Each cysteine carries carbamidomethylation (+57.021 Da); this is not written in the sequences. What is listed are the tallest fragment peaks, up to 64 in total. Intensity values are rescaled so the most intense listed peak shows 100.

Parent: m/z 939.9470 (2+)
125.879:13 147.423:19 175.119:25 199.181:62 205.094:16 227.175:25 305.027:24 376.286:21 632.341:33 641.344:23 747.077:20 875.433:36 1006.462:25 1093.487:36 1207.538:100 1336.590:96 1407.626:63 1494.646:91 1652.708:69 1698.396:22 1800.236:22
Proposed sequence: LISASAENSMQDSIQER
Reliability: 99%
Mods: none; Elemental formula: C75H127N23O31S; Monoisotopic mass: 1877.8789 Da; Share of listed intensity explained: 79%; Backbone bonds with an ion: 10 of 16; Source protein: RNA polymerase II subunit A C-terminal domain phosphatase (LOC113504842, A0A7E5WSI8); Location: 622-638; Order taken from the database: S3-A4, Q11-D12, S13-E16
Matched peaks:
125.879 13 ?
147.423 19 ?
175.119 25 y1
199.181 62 a2
205.094 16 ?
227.175 25 b2
305.027 24 ?
376.286 21 ?
632.341 33 y5
641.344 23 ?
747.077 20 ?
875.433 36 y7
1006.462 25 y8
1093.487 36 y9
1207.538 100 y10
1336.590 96 y11
1407.626 63 y12
1494.646 91 y13
1652.708 69 y15
1698.396 22 ?
1800.236 22 ?

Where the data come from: Species in the dataset: Spodoptera frugiperda and Trichoplusia ni. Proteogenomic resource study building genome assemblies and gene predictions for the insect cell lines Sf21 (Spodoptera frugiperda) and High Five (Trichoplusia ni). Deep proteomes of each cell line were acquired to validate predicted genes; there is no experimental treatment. The sample: strain: High Five; material: cells; extract: tryptic peptides, high pH reversed-phase prefractionated; method: MaxQuant Andromeda peak list, HCD FTMS. Proteins were subjected to digestion with trypsin. The software merged each recognised isotope cluster into one peak at charge 1.